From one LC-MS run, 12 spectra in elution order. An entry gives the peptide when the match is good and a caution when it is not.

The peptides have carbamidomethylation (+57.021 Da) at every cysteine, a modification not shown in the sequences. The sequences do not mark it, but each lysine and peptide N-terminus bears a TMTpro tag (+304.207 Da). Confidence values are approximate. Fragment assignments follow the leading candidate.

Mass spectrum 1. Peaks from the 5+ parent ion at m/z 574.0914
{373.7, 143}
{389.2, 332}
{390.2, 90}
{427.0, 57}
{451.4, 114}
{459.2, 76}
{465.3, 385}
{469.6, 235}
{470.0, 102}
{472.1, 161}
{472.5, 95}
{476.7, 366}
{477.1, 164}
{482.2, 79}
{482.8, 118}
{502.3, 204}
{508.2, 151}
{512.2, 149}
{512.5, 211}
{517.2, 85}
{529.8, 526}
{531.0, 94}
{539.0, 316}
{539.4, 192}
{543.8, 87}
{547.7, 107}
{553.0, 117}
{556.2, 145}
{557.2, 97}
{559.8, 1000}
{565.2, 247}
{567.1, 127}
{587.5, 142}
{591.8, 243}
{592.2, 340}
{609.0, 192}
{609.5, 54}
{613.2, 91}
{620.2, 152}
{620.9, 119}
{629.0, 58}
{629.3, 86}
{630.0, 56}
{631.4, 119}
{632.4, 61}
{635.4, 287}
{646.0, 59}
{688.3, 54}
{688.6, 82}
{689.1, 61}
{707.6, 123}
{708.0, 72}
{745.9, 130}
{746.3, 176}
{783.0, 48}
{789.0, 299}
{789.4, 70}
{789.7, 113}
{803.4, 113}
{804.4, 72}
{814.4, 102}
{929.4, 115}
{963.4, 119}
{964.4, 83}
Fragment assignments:
ion	m/z
y(3)	389.2
y(4)	502.3
y(8)	963.4
y(8)^2	482.2
b(8)^2	559.8
b(9)^2	609.5
b(4)^2 or y(6)^2	373.7
y(5) or b(3)	631.4
y(18)^3 or b(16)^3	688.6
y(19)^3 or b(17)^3	707.6
y(7) or b(5)	803.4
y(3) M+1	390.2
y(8) M+1	964.4
Proposed peptide: GLRDGDAEVHHVNPTCGDEITLR selected as M+1 (99%)
Elemental formula: C113[13C]7H194N36[15N]2O41S; Share of listed intensity explained: 25%; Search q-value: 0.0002; Measured neutral mass: 2865.421 Da (M+1 peak)

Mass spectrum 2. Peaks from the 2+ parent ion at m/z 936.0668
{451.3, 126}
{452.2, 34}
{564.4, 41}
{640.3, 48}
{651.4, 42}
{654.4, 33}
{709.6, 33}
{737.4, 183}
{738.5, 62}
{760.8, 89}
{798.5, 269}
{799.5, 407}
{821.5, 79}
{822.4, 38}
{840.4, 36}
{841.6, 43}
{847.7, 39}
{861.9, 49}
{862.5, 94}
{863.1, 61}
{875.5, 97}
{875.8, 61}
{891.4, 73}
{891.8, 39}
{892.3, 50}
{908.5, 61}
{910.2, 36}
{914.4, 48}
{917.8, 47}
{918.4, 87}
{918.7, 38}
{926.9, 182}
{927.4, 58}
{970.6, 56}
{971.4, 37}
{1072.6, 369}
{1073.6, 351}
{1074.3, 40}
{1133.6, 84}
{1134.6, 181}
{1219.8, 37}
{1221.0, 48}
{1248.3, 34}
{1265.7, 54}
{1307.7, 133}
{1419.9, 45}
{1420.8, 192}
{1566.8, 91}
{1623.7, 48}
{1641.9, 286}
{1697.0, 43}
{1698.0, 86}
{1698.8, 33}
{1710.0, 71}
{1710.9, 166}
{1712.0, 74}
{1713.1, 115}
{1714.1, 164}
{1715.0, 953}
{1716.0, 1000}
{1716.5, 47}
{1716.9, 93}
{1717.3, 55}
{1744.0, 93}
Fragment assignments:
ion	m/z
y(1)	451.3
y(2)	564.4
y(3)	651.4
y(4)	798.5
y(6)	970.6
y(7)	1133.6
b(1)	737.4
b(4)	1072.6
b(5)	1219.8
b(7)	1419.9
a(1)	709.6
y(1) M+1	452.2
b(1) M+1	738.5
y(6) M+1	971.4
Proposed peptide: KYGDFSLK selected as M+1 (90%)
Elemental formula: C69[13C]21H143N13[15N]6O22; Share of listed intensity explained: 18%; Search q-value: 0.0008; Organism: Streptomyces formicae; Measured neutral mass: 1870.119 Da (M+1 peak)

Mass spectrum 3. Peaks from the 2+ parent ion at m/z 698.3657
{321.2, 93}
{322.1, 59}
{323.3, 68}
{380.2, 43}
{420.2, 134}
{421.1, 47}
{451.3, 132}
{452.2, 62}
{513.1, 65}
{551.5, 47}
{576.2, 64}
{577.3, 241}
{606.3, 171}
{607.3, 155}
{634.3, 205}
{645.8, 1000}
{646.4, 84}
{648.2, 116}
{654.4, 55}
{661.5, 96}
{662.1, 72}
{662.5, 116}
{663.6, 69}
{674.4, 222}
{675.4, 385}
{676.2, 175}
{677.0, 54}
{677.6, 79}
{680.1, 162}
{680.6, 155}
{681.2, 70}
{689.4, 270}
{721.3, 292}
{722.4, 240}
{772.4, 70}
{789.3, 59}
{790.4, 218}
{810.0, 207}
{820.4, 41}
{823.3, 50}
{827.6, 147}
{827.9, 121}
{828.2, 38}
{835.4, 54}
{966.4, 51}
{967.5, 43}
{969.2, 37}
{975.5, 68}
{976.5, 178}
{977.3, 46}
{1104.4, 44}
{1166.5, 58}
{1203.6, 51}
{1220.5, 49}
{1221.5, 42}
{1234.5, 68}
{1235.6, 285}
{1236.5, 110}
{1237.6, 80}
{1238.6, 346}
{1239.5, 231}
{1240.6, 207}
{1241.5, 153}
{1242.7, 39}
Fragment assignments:
ion	m/z
y(5)	674.4
y(6)	789.3
y(8)	975.5
b(1)	420.2
b(3)	606.3
b(4)	721.3
b(8)	1220.5
y(6)-17	772.4
b(1) M+1	421.1
b(8) M+1	1221.5
Proposed peptide: DADDIWTVR selected as M+1 (70%)
Measured neutral mass: 1394.717 Da (M+1 peak)

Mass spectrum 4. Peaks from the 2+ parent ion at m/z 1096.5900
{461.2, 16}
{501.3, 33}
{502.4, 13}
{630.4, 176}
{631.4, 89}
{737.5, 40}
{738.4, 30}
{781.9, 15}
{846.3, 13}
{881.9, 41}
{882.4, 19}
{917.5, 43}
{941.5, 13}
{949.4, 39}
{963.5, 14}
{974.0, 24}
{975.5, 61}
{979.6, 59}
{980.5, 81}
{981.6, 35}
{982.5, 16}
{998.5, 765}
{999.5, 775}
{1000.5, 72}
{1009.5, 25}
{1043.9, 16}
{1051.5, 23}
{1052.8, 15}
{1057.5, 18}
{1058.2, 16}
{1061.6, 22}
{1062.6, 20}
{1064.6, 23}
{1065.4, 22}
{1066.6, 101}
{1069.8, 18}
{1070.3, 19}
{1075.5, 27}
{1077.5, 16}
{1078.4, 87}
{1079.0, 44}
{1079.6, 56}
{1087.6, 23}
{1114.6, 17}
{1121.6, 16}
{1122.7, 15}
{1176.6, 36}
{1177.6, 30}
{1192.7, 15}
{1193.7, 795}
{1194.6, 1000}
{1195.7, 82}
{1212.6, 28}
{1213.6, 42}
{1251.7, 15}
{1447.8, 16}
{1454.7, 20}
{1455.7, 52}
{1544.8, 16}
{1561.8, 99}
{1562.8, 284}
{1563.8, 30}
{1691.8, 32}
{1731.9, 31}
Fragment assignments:
ion	m/z
y(5)	501.3
y(6)	630.4
y(10)	998.5
y(12)	1212.6
y(14)	1454.7
b(3)	737.5
b(5)	979.6
b(6)	1078.4
b(7)	1193.7
b(11)	1561.8
y(10)-18	980.5
y(12)-18	1194.6
b(6)-17	1061.6
b(7)-17	1176.6
y(5) M+1	502.4
y(6) M+1	631.4
b(7)-17 M+1	1177.6
y(12)-18 M+1	1195.7
Proposed peptide: RFELEVDGPVDEAALAR selected as M+1 (99%)
Elemental formula: C90[13C]7H156N24[15N]2O31; Share of listed intensity explained: 60%; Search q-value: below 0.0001; Organism: Streptomyces formicae; Measured neutral mass: 2191.165 Da (M+1 peak)

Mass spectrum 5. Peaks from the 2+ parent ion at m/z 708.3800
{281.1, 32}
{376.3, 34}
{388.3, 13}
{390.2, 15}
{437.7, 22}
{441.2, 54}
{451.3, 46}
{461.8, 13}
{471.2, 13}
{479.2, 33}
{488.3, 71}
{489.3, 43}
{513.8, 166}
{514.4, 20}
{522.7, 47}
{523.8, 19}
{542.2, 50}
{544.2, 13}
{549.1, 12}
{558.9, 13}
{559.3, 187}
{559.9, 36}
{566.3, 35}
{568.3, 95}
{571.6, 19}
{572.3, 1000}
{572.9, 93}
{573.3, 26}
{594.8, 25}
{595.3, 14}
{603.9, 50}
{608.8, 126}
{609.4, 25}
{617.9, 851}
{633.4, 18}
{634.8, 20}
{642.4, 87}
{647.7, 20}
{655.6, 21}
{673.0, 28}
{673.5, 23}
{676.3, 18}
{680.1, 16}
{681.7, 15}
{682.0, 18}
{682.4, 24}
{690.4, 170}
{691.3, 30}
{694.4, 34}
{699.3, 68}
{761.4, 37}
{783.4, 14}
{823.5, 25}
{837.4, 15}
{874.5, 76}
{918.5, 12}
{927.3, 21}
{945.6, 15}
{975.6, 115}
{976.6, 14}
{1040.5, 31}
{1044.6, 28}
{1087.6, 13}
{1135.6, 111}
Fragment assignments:
ion	m/z
y(2)	281.1
y(3)	441.2
y(4)	542.2
y(8)	927.3
y(9)	1040.5
b(1)	376.3
b(2)	489.3
b(5)	761.4
b(6)	874.5
b(7)	975.6
b(8)	1135.6
b(7) M+1	976.6
Proposed peptide: AIGSQLTCVY (90%)
Elemental formula: C56[13C]7H103N13[15N]2O19S; Mass error: +0.3 ppm; Share of listed intensity explained: 14%; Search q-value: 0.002; Organism: Streptomyces formicae; Measured neutral mass: 1414.745 Da; Peptide ends: one end was not made by the enzyme

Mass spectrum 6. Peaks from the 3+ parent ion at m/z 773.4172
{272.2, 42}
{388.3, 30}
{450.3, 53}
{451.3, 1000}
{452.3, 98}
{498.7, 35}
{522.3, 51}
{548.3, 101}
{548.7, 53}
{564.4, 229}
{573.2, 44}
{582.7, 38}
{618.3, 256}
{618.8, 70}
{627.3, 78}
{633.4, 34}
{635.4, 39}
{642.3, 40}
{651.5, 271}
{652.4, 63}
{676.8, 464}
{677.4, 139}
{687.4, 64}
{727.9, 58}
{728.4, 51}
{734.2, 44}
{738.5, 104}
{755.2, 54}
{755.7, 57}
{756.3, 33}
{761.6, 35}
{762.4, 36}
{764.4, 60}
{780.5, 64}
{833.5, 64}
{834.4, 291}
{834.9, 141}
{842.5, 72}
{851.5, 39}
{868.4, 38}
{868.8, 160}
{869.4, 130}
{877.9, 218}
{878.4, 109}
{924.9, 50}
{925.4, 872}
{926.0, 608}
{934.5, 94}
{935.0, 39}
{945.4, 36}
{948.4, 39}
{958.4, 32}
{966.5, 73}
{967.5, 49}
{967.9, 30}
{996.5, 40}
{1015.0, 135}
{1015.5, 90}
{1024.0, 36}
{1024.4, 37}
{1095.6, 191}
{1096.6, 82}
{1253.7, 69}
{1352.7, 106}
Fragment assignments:
ion	m/z
y(1)	451.3
y(2)	564.4
y(3)	651.5
y(4)	780.5
y(5)	851.5
y(6)	966.5
b(6)	996.5
b(7)	1095.6
b(7)^2	548.3
b(9)	1253.7
b(9)^2	627.3
b(10)	1352.7
b(10)^2	676.8
b(14)^2	877.9
b(15)^2	934.5
y(3)-18	633.4
y(4)-18	762.4
b(9)-18^2	618.3
b(14)-18^2	868.8
b(15)-18^2	925.4
b(13)^2 or y(5)-17	834.4
y(1) M+1	452.3
y(3) M+1	652.4
y(6) M+1	967.5
b(7) M+1	1096.6
Proposed peptide: N[Deamidated]GQLDYVSAVDAESLK (90%)
Elemental formula: C89[13C]14H166N20[15N]4O35; Mass error: -0.0 ppm; Share of listed intensity explained: 63%; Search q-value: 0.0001; Organism: Streptomyces formicae; Measured neutral mass: 2317.230 Da

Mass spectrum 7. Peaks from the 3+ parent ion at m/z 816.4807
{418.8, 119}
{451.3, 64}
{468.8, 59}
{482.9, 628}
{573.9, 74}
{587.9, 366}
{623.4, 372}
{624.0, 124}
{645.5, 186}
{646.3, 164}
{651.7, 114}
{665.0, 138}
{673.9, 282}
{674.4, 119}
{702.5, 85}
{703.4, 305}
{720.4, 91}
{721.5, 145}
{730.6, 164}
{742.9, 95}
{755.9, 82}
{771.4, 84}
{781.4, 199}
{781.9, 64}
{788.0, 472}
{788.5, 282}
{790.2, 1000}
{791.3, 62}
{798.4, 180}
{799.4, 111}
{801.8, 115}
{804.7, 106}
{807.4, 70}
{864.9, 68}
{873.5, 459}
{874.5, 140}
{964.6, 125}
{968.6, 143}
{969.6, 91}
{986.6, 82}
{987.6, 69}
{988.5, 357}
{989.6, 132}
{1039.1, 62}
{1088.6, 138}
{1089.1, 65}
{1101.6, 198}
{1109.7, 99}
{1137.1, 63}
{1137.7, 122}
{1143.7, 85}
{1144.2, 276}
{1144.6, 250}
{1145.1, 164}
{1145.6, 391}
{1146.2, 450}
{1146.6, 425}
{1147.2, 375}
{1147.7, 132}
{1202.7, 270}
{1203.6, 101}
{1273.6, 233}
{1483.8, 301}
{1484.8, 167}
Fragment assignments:
ion	m/z
y(8)	873.5
y(9)	988.5
y(10)	1101.6
y(11)	1202.7
y(12)	1273.6
y(14)	1483.8
y(14)^2	742.9
b(2)^2	418.8
b(3)	964.6
b(3)^2	482.9
b(5)^2	587.9
b(6)^2	623.4
b(7)^2	673.9
b(8)^2	730.6
b(9)^2	788.0
b(14)^2	1039.1
b(15)^2	1088.6
b(16)^2	1137.1
y(7)-18	798.4
b(8)-18^2	721.5
b(10)-18^2	807.4
y(8) M+1	874.5
y(9) M+1	989.6
y(11) M+1	1203.6
y(14) M+1	1484.8
Proposed peptide: KVQPLATLN[Deamidated]GTLCAVPR (98%)
Elemental formula: C96[13C]14H189N25[15N]4O30S; Mass error: -1.0 ppm; Share of listed intensity explained: 45%; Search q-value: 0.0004; Organism: Streptomyces formicae; Measured neutral mass: 2446.420 Da

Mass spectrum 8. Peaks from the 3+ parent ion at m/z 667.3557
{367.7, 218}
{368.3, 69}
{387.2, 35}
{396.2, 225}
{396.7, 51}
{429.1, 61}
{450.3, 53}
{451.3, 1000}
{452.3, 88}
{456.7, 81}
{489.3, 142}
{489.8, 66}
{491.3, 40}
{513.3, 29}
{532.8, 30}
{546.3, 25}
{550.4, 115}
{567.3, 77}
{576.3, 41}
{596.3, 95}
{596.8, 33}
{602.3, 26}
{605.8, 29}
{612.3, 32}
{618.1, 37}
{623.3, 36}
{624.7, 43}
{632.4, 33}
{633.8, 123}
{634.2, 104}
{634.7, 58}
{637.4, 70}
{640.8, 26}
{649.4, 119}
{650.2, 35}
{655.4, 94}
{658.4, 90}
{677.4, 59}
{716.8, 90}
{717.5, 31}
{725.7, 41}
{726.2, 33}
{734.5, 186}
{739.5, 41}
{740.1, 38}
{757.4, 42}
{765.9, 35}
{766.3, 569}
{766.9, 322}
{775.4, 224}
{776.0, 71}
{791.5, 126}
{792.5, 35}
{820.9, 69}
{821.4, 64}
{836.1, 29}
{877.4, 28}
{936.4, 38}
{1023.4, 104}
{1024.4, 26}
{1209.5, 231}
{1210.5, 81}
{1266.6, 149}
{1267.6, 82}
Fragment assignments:
ion	m/z
y(1)	451.3
y(2)	550.4
y(3)	637.4
y(4)	734.5
y(4)^2	367.7
y(5)	791.5
y(5)^2	396.2
y(6)^2	489.3
y(7)^2	532.8
y(8)^2	576.3
b(1)	491.3
b(2)	677.4
b(5)	936.4
b(6)	1023.4
b(7)	1209.5
b(8)	1266.6
b(8)^2	633.8
b(8)-18^2	624.7
b(10)-18^2	716.8
b(11)-18^2	766.3
a(2)	649.4
a(4)	821.4
b(11)^2 or b(3)-17	775.4
y(1) M+1	452.3
b(6) M+1	1024.4
b(7) M+1	1210.5
b(8) M+1	1267.6
Proposed peptide: WWN[Deamidated]GSSWGPSVK (99%)
Elemental formula: C82[13C]14H136N18[15N]4O24; Mass error: +0.2 ppm; Share of listed intensity explained: 67%; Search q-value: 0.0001; Organism: Streptomyces formicae; Measured neutral mass: 1999.045 Da

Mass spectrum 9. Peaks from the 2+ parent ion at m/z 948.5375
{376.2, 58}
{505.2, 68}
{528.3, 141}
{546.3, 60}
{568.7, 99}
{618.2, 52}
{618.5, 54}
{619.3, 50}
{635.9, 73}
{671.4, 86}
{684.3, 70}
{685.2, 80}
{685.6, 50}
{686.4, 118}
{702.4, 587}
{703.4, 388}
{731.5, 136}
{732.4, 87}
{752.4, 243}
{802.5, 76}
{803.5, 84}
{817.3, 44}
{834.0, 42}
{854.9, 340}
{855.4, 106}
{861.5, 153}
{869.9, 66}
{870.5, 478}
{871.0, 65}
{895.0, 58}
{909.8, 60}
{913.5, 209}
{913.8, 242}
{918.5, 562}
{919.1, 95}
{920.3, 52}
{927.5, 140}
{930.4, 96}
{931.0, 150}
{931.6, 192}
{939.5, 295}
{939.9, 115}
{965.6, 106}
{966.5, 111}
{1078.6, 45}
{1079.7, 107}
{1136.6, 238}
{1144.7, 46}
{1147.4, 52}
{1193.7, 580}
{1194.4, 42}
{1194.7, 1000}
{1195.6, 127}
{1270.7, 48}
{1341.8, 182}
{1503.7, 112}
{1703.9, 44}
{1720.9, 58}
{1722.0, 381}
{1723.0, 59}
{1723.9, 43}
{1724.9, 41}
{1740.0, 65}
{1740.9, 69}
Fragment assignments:
ion	m/z
y(6)	702.4
y(7)	817.3
y(8)	930.4
b(1)	376.2
b(2)	505.2
b(3)	618.5
b(4)	731.5
b(5)	802.5
b(6)	965.6
b(7)	1078.6
b(8)	1193.7
b(13)	1720.9
y(6)-18	684.3
y(6)-17	685.6
y(8)-17	913.5
b(13)-17	1703.9
p-17^2	939.9
Proposed peptide: AELLAYLDSAVNRR selected as M+1 (99%)
Elemental formula: C77[13C]7H140N22[15N]2O25; Share of listed intensity explained: 25%; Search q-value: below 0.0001; Organism: Streptomyces formicae; Measured neutral mass: 1895.060 Da (M+1 peak)

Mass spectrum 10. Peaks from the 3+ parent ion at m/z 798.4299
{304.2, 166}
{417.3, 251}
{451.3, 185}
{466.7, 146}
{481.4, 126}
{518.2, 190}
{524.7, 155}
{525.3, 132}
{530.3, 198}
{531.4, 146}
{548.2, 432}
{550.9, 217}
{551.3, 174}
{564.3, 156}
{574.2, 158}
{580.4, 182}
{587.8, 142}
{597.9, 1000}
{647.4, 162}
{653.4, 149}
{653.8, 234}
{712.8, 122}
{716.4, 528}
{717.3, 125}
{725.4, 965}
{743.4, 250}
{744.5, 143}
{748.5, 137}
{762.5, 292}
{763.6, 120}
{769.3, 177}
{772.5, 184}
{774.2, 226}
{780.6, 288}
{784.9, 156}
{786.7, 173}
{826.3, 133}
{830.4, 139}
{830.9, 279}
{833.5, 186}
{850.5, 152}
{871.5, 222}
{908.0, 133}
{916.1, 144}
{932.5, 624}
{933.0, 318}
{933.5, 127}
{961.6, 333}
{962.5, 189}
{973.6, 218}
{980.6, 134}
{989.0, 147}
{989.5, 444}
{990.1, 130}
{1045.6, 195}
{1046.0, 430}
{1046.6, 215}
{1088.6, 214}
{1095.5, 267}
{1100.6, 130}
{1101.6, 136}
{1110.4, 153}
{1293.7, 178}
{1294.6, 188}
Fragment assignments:
ion	m/z
y(2)	304.2
y(3)	417.3
y(4)	530.3
y(5)	716.4
y(8)	973.6
y(9)	1088.6
b(4)	748.5
b(7)	961.6
b(11)^2	653.4
b(16)^2	932.5
b(17)^2	989.5
b(18)^2	1046.0
b(19)^2	1110.4
b(10)-18^2	587.8
b(15)-18^2	830.4
y(5) M+1	717.3
b(7) M+1	962.5
Proposed peptide: LVCAGGVSSGIDGSLWLLER (90%)
Elemental formula: C99[13C]7H174N26[15N]2O32S; Mass error: -2.8 ppm; Share of listed intensity explained: 30%; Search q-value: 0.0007; Organism: Streptomyces formicae; Measured neutral mass: 2392.268 Da; Peptide ends: one end was not made by the enzyme

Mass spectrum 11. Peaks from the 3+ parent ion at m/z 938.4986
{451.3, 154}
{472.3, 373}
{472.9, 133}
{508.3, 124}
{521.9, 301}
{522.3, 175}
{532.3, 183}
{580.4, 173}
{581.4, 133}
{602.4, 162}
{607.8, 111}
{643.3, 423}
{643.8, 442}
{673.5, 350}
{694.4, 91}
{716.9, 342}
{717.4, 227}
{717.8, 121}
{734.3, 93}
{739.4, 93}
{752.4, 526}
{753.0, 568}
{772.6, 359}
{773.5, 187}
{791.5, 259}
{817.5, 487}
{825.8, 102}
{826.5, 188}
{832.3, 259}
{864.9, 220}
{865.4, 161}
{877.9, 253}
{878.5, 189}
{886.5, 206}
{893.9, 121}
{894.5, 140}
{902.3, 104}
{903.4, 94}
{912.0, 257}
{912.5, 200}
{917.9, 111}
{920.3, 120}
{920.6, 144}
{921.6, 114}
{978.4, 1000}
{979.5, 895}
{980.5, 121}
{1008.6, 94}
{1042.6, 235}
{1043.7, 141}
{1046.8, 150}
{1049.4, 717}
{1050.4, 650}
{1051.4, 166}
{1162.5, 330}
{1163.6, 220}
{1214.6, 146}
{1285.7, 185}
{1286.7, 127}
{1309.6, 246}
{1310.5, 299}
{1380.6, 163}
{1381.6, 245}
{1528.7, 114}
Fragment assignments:
ion	m/z
y(4)	532.3
y(6)	734.3
y(8)	978.4
y(9)	1049.4
y(10)	1162.5
y(11)	1309.6
y(12)	1380.6
y(18)^3	643.3
b(3)	602.4
b(4)	673.5
b(5)	772.6
b(8)	1042.6
b(8)^2	521.9
b(10)	1214.6
b(11)	1285.7
b(12)^2	716.9
b(13)^2	752.4
b(14)^2	826.5
b(16)^2	917.9
b(7)^2 or b(2)-17	472.3
b(5) M+1	773.5
b(8) M+1	1043.7
y(10) M+1	1163.6
b(11) M+1	1286.7
Proposed peptide: ALLAVNGVGDAFAFIAPFSDGYHR selected as M+1 (99%)
Elemental formula: C125[13C]7H195N31[15N]2O35; Share of listed intensity explained: 45%; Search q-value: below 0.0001; Organism: Streptomyces formicae; Measured neutral mass: 2812.474 Da (M+1 peak)

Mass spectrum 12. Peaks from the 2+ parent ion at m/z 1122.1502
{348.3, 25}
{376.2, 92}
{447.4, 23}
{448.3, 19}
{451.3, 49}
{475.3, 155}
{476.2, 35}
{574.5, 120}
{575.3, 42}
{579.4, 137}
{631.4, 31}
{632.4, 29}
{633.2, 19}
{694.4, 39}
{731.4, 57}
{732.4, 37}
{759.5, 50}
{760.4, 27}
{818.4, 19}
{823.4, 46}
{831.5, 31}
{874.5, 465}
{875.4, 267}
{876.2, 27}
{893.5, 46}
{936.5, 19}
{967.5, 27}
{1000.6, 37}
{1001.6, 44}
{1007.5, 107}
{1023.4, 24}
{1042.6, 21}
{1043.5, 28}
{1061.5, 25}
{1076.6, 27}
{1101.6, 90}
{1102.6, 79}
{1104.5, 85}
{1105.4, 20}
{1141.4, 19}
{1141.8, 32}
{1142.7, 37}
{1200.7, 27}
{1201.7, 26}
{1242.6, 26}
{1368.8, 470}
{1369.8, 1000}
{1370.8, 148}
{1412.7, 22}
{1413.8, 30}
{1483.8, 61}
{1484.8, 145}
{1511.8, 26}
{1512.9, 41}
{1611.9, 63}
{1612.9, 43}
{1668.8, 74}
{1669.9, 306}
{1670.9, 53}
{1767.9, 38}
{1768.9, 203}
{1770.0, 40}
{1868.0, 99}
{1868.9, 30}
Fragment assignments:
ion	m/z
y(3)	448.3
y(9)	1000.6
y(10)	1101.6
y(11)	1200.7
y(13)	1368.8
y(14)	1483.8
y(15)	1611.9
y(16)	1668.8
y(17)	1767.9
b(1)	376.2
b(2)	475.3
b(3)	574.5
b(4)	631.4
b(5)	759.5
b(6)	874.5
b(8)	1042.6
b(9)	1141.8
b(10)	1242.6
b(12)	1412.7
b(13)	1511.8
a(1)	348.3
a(2)	447.4
b(2) M+1	476.2
b(3) M+1	575.3
b(5) M+1	760.4
b(6) M+1	875.4
y(10) M+1	1102.6
y(11) M+1	1201.7
y(15) M+1	1612.9
Proposed peptide: AVVGQDPAVTGLVVALLCR selected as M+1 (99%)
Elemental formula: C93[13C]7H173N25[15N]2O28S; Share of listed intensity explained: 45%; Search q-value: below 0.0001; Organism: Streptomyces formicae; Measured neutral mass: 2242.286 Da (M+1 peak)

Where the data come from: The specimen is from Streptomyces formicae. Sample details: material: whole-cell biomass; medium: SFM agar; time: 5 days growth. The digesting enzyme was trypsin. How were the spectra acquired? On Orbitrap Eclipse, using CID. The fragment scans are low resolution (about ±0.5 m/z).